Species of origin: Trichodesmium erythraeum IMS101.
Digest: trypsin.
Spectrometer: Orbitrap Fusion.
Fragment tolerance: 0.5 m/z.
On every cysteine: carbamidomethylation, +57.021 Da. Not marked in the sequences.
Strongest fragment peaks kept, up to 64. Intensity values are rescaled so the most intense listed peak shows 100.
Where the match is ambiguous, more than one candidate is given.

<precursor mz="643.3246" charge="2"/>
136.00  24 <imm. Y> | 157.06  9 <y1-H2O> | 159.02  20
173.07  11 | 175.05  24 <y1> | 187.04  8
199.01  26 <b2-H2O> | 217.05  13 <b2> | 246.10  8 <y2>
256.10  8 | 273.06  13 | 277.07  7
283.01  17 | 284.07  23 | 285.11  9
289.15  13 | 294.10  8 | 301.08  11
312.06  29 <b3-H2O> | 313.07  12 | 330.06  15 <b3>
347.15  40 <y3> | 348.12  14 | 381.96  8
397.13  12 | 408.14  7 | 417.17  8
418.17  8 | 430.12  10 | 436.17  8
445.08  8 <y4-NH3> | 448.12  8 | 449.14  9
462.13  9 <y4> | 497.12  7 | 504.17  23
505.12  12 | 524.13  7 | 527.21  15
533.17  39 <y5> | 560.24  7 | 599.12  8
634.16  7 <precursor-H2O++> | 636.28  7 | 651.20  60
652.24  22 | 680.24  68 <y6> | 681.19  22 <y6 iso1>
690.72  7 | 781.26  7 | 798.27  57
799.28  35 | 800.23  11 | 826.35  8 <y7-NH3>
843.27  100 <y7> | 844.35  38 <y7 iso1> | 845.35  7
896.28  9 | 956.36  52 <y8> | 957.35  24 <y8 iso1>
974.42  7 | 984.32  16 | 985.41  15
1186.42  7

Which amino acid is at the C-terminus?
Arginine [R].

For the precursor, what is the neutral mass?
1284.635 Da, which is the difference m/z − 1.00728 multiplied by 2.

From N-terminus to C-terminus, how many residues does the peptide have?
Residue count: 11.

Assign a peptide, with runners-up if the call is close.
ESILYFADTAR
Certainty: very strong, 99%
Next best: nothing close

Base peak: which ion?
m/z 843.27 = y7; the last 7 residues (YFADTAR), charge 1+.

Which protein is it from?
Glutamate racemase (murI, Q11A19), residues 33 to 43.

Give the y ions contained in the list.
y1, y2, y3, y4, y5, y6, y7 and y8.

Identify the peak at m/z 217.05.
m/z 217.05: b2, the first 2 residues (ES), charge 1+.